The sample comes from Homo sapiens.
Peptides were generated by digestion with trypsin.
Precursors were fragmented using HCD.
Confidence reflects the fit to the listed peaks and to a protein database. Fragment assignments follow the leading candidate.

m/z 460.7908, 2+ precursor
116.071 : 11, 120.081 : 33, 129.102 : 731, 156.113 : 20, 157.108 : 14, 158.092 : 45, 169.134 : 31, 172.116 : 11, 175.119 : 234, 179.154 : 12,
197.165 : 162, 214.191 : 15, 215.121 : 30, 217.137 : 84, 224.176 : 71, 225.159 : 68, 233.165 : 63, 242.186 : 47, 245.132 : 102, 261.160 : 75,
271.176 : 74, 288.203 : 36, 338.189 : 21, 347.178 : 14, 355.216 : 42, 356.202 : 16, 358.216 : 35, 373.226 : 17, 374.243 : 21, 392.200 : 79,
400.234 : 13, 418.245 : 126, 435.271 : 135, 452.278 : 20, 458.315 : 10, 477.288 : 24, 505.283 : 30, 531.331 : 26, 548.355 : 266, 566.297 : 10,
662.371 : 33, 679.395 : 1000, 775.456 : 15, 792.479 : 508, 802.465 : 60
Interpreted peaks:
175.12 y1 +R
288.20 y2 +L
435.27 y3 +F
548.36 y4 +I
679.40 y5 +M
792.48 y6 +L
242.19 b2 +KL
373.23 b3 +M
157.11 y1-H2O
158.09 y1-NH3
271.18 y2-NH3
418.25 y3-NH3
531.33 y4-NH3
662.37 y5-NH3
775.46 y6-NH3
224.18 b2-H2O
225.16 b2-NH3
355.22 b3-H2O
356.20 b3-NH3
214.19 a2
452.28 precursor-NH3²⁺
217.14 int LM-CO
233.17 int IF-CO
245.13 int LM
261.16 int IF
358.22 int LMI
374.24 int IFL
392.20 int MIF
505.28 int LMIF
120.08 imm F
Peptide call: KLMIFLR
ID confidence: 99%
Modified residues: none | Precursor error: -0.7 ppm | Matched intensity: 74% | Backbone bonds with an ion: 6 of 6 | Source protein: GTPase IMAP family member 2 (GIMAP2, Q9UG22) | Residues: 319-325 | Protein's organism: Homo sapiens | Observed mass: 919.567 Da